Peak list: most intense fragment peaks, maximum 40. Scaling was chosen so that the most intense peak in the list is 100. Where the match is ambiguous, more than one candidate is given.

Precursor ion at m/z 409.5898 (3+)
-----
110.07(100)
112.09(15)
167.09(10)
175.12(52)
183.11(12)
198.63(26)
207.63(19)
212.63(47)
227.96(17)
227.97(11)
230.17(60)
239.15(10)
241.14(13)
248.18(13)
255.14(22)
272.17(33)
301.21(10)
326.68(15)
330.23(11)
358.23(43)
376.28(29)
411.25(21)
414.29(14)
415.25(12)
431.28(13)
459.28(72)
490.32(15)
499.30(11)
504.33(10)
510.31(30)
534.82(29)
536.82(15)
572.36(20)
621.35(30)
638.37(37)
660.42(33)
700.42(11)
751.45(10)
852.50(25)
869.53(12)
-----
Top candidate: [TMT6plex]-QTLQVRPR
Probability correct: 99%
Chemical formula: C50[13C]4H96N17[15N]O14
Calculated monoisotopic mass: 1225.7458 Da
Matched intensity: 49%
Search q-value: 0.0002
Protein: Centrosome-associated protein Alms1a (Alms1a, Q5BI31)
Taxon: Drosophila melanogaster
Measured neutral mass: 1225.748 Da
Assigned peaks:
b2 459.28
cleaved tag 230.17
y1 175.12
b1 358.23
y5-NH3 638.37
y2 272.17
y4-NH3 510.31
y7-NH3 852.50
y2-NH3 255.14
y3-NH3 411.25
b3 572.36
R-NH3 immonium 112.09
a2 431.28
y7 869.53
a1 330.23
b4 700.42
y6-NH3 751.45

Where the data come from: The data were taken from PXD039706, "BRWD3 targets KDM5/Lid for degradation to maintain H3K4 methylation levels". Sample organism: Drosophila melanogaster. Sample conditions: material: embryos; time: 18-24 h after egg laying; extract: anti-HA immunoprecipitation; mixed conditions: BRWD3-HA IP and Oregon-R control IP, 3 replicates each. The peptides result from digestion with trypsin. Acquired on Orbitrap Fusion with HCD.